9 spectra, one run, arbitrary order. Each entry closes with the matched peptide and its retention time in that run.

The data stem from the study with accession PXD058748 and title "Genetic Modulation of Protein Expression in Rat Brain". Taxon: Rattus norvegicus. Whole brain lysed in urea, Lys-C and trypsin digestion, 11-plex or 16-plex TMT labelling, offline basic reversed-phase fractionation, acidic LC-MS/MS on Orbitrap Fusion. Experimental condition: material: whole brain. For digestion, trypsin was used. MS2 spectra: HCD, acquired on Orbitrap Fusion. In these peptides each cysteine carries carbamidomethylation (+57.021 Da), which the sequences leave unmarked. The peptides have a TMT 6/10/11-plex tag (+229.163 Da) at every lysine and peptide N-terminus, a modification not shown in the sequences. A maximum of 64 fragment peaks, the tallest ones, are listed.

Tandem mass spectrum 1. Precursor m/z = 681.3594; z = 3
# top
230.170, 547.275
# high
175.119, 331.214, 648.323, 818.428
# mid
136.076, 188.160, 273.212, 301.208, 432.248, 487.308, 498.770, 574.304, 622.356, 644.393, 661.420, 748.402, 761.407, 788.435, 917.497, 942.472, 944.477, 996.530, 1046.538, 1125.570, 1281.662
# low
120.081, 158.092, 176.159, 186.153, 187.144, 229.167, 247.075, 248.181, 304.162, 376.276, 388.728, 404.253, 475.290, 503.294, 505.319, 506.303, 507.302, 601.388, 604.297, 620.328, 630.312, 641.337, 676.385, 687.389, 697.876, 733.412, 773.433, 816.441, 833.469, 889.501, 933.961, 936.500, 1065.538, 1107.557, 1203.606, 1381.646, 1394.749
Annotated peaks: 175.119 [y1], 304.162 [y2], 661.420 [y3], 331.214 [y3 2+], 388.728 [y4 2+], 833.469 [y5], 996.530 [y6], 498.770 [y6 2+], 1125.570 [y7], 1281.662 [y9], 641.337 [y9 2+], 1394.749 [y10], 697.876 [y10 2+], 748.402 [y11 2+], 301.208 [b1], 432.248 [b2], 547.275 [b3], 648.323 [b4], 761.407 [b5], 818.428 [b6], 917.497 [b7], 1046.538 [b8], 1381.646 [b11], 158.092 [y1-NH3], 644.393 [y3-NH3], 816.441 [y5-NH3], 1107.557 [y7-H2O], 630.312 [b4-H2O], 273.212 [a1], 404.253 [a2], 620.328 [a4], 733.412 [a5], 889.501 [a7], 247.075 [MD internal], 487.308 [KE internal], 136.076 [Imm-Y], 230.170 [whole tag]
Candidate sequences:
#1 AMDTLGVEYGDKER (99%)
Retention time: 31.4 min

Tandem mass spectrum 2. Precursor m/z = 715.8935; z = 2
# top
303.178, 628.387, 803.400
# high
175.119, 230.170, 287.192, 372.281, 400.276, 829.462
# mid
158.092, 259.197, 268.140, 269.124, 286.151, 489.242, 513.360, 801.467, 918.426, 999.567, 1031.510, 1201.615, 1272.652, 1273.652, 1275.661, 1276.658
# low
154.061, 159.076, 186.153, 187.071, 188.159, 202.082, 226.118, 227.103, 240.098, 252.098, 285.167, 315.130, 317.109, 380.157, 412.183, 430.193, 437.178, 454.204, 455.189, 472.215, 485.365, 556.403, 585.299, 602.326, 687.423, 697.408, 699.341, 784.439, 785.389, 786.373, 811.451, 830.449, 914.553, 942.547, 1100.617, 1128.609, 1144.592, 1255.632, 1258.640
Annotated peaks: 175.119 [y1], 303.178 [y2], 489.242 [y4], 602.326 [y5], 803.400 [y7], 918.426 [y8], 1031.510 [y9], 1144.592 [y10], 287.192 [b1], 400.276 [b2], 513.360 [b3], 628.387 [b4], 829.462 [b6], 942.547 [b7], 999.567 [b8], 1128.609 [b9], 158.092 [y1-NH3], 285.167 [y2-H2O], 286.151 [y2-NH3], 472.215 [y4-NH3], 585.299 [y5-NH3], 699.341 [y6-NH3], 785.389 [y7-H2O], 786.373 [y7-NH3], 697.408 [b5-H2O], 811.451 [b6-H2O], 259.197 [a1], 372.281 [a2], 485.365 [a3], 801.467 [a6], 914.553 [a7], 1100.617 [a9], 159.076 [GE-CO internal], 187.071 [GE internal], 202.082 [SN internal], 315.130 [GEQ internal], 317.109 [DSN internal], 430.193 [IDSN internal], 230.170 [whole tag]
Candidate sequences:
#1 GIIDSNIGEQR (99%)
Retention time: 27.1 min

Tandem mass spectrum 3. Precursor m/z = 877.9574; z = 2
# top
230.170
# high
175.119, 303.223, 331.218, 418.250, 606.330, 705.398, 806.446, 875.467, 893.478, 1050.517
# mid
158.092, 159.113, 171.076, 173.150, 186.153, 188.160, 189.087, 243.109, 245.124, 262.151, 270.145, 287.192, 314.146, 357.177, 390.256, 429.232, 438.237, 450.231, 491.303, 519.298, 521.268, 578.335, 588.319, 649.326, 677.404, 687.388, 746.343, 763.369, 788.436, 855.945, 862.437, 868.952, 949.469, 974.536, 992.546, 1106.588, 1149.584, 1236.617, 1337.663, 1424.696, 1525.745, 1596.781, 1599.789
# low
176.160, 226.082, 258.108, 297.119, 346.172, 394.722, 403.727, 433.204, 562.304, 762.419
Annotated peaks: 175.119 [y1], 262.151 [y2], 450.231 [y4], 521.268 [y5], 649.326 [y6], 763.369 [y7], 862.437 [y8], 949.469 [y9], 1050.517 [y10], 1149.584 [y11], 1236.617 [y12], 1337.663 [y13], 1424.696 [y14], 331.218 [b1], 418.250 [b2], 519.298 [b3], 606.330 [b4], 705.398 [b5], 806.446 [b6], 893.478 [b7], 992.546 [b8], 1106.588 [b9], 158.092 [y1-NH3], 245.124 [y2-NH3], 346.172 [y3-NH3], 433.204 [y4-NH3], 746.343 [y7-NH3], 588.319 [b4-H2O], 687.388 [b5-H2O], 788.436 [b6-H2O], 875.467 [b7-H2O], 974.536 [b8-H2O], 303.223 [a1], 390.256 [a2], 491.303 [a3], 578.335 [a4], 677.404 [a5], 868.952 [prec-H2O 2+], 171.076 [ST-H2O internal], 189.087 [ST internal], 243.109 [NQ internal], 314.146 [NQA internal], 230.170 [whole tag]
Candidate sequences:
#1 TSTSVTSVNQASTSR (99%)
Retention time: 15.3 min

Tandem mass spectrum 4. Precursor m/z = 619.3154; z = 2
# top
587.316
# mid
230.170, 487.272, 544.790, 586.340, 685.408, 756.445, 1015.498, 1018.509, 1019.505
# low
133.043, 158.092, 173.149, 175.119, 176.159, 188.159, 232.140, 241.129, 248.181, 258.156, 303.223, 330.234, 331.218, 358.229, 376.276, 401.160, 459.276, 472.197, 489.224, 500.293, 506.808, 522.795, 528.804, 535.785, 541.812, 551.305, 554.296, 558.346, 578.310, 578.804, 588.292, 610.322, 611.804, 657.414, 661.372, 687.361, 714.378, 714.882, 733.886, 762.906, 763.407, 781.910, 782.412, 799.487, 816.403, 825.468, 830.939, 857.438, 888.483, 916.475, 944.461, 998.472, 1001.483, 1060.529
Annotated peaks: 175.119 [y1], 358.229 [b1], 487.272 [b2], 586.340 [b3], 685.408 [b4], 756.445 [b5], 916.475 [b6], 158.092 [y1-NH3], 258.156 [y2-CH4SO], 489.224 [y4-CH4SO], 588.292 [y5-CH4SO], 687.361 [y6-CH4SO], 816.403 [y7-CH4SO], 330.234 [a1], 459.276 [a2], 558.346 [a3], 657.414 [a4], 888.483 [a6], 587.316 [prec-CH4SO 2+], 133.043 [Imm-C(cam)], 230.170 [whole tag]
Candidate sequences:
#1 QEVVACM(+15.99)R (99%)
Retention time: 12.8 min

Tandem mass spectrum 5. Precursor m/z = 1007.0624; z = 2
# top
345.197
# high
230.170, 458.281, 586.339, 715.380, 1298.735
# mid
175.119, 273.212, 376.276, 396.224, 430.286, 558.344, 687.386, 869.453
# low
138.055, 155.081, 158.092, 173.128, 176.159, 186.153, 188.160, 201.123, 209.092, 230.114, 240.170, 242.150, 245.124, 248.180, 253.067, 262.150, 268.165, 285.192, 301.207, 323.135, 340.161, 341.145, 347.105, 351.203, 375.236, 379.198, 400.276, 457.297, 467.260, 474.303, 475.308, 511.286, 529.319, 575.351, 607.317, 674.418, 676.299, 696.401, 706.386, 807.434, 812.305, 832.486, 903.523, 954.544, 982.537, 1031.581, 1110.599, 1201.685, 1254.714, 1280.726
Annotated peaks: 175.119 [y1], 262.150 [y2], 375.236 [y3], 474.303 [y4], 575.351 [y5], 674.418 [y6], 832.486 [y8], 903.523 [y9], 1031.581 [y10], 1201.685 [y12], 1298.735 [y13], 345.197 [b1], 458.281 [b2], 586.339 [b3], 715.380 [b4], 869.453 [b6], 982.537 [b7], 1110.599 [b8], 158.092 [y1-NH3], 245.124 [y2-NH3], 1280.726 [y13-H2O], 430.286 [a2], 558.344 [a3], 687.386 [a4], 954.544 [a7], 155.081 [PG internal], 173.128 [TV-CO internal], 201.123 [TV internal], 230.114 [AGT internal], 242.150 [IQ internal], 268.165 [PGL internal], 396.224 [PGLQ internal], 467.260 [PGLQA internal], 230.170 [whole tag]
Candidate sequences:
#1 DIQEPGLQAGTVTVISR (99%)
Retention time: 38.2 min

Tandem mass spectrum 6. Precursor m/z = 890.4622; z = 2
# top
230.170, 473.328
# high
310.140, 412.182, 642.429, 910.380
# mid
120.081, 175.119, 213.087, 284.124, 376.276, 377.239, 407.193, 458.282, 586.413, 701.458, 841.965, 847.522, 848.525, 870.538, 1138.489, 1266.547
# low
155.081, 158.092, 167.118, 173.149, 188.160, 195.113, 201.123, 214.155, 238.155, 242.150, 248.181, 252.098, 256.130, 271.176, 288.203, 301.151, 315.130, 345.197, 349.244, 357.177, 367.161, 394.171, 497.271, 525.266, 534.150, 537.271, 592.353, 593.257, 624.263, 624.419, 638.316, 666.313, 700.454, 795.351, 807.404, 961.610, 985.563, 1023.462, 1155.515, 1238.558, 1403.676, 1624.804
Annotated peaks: 175.119 [y1], 288.203 [y2], 642.429 [y5], 870.538 [y7], 985.563 [y8], 1403.676 [y11], 377.239 [b1], 537.271 [b2], 666.313 [b3], 795.351 [b4], 910.380 [b5], 1023.462 [b6], 1138.489 [b7], 1266.547 [b8], 158.092 [y1-NH3], 271.176 [y2-NH3], 349.244 [a1], 638.316 [a3], 1238.558 [a8], 357.177 [IDQ internal], 534.150 [CEED internal], 120.081 [Imm-F], 230.170 [whole tag]
Candidate sequences:
#1 FCEEDIDQILLR (99%)
Retention time: 55.3 min

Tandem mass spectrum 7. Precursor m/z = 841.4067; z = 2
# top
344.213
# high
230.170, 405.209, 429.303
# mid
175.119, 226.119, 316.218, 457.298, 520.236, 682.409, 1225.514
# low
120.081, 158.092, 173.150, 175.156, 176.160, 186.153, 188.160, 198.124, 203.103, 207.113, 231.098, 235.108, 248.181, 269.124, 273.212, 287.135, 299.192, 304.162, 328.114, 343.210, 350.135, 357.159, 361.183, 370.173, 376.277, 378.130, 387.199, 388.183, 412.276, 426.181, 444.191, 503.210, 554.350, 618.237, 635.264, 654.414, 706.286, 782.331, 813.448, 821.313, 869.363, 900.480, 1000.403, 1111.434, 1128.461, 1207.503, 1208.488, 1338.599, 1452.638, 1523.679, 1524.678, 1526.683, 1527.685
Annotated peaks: 175.119 [y1], 304.162 [y2], 405.209 [y3], 520.236 [y4], 635.264 [y5], 782.331 [y6], 869.363 [y7], 1000.403 [y8], 1128.461 [y9], 1225.514 [y10], 1338.599 [y11], 344.213 [b1], 457.298 [b2], 554.350 [b3], 682.409 [b4], 813.448 [b5], 900.480 [b6], 158.092 [y1-NH3], 287.135 [y2-NH3], 387.199 [y3-H2O], 388.183 [y3-NH3], 503.210 [y4-NH3], 618.237 [y5-NH3], 426.181 [y7-H2O 2+], 1111.434 [y9-NH3], 1207.503 [y10-H2O], 1208.488 [y10-NH3], 316.218 [a1], 429.303 [a2], 654.414 [a4], 198.124 [PQ-CO internal], 203.103 [TE-CO internal], 207.113 [SF-CO internal], 226.119 [PQ internal], 231.098 [TE internal], 235.108 [SF internal], 350.135 [SFD internal], 357.159 [PQM internal], 378.130 [FDD internal], 444.191 [PQMS internal], 706.286 [PQMSFD internal], 120.081 [Imm-F], 230.170 [whole tag]
Candidate sequences:
#1 NIPQMSFDDTER (99%)
Retention time: 35.5 min

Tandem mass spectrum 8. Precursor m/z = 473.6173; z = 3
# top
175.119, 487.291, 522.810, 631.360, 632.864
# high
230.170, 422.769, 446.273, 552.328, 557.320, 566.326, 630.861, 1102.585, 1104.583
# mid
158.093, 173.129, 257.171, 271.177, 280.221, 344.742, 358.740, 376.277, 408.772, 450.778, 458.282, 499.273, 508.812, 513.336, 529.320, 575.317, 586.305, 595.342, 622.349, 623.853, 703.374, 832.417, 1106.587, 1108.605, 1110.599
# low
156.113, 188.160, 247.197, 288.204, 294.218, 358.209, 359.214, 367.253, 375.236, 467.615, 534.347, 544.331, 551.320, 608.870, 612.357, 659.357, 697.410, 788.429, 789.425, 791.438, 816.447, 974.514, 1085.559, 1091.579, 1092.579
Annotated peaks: 175.119 [y1], 288.204 [y2], 375.236 [y3], 446.273 [y4], 575.317 [y5], 703.374 [y6], 832.417 [y7], 294.218 [b1 2+], 358.740 [b2 2+], 422.769 [b3 2+], 487.291 [b4 2+], 522.810 [b5 2+], 566.326 [b6 2+], 158.093 [y1-NH3], 271.177 [y2-NH3], 358.209 [y3-NH3], 557.320 [b6-H2O 2+], 467.615 [prec-H2O 3+], 230.170 [whole tag]
Candidate sequences:
#1 KEQEASIR (99%)
Retention time: 12.3 min

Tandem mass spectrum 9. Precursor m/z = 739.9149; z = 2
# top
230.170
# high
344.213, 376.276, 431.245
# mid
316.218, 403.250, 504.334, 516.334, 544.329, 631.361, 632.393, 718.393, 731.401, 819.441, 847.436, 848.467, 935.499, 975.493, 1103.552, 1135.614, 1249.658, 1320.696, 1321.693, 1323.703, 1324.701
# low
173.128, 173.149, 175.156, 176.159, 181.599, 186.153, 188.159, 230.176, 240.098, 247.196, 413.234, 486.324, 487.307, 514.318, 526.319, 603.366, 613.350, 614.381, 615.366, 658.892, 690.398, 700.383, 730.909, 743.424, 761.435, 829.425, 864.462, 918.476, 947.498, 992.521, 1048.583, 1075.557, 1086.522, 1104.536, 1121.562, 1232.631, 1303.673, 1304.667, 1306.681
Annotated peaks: 376.276 [y1], 504.334 [y2], 632.393 [y3], 761.435 [y4], 848.467 [y5], 935.499 [y6], 1048.583 [y7], 1135.614 [y8], 344.213 [b1], 431.245 [b2], 544.329 [b3], 631.361 [b4], 718.393 [b5], 847.436 [b6], 975.493 [b7], 1103.552 [b8], 486.324 [y2-H2O], 487.307 [y2-NH3], 614.381 [y3-H2O], 615.366 [y3-NH3], 743.424 [y4-H2O], 918.476 [y6-NH3], 413.234 [b2-H2O], 526.319 [b3-H2O], 613.350 [b4-H2O], 700.383 [b5-H2O], 829.425 [b6-H2O], 1086.522 [b8-NH3], 316.218 [a1], 403.250 [a2], 516.334 [a3], 603.366 [a4], 690.398 [a5], 819.441 [a6], 947.498 [a7], 1075.557 [a8], 730.909 [prec-H2O 2+], 731.401 [prec-NH3 2+], 230.170 [whole tag]
Candidate sequences:
#1 NSLSSEQQK (99%)
Retention time: 14.6 min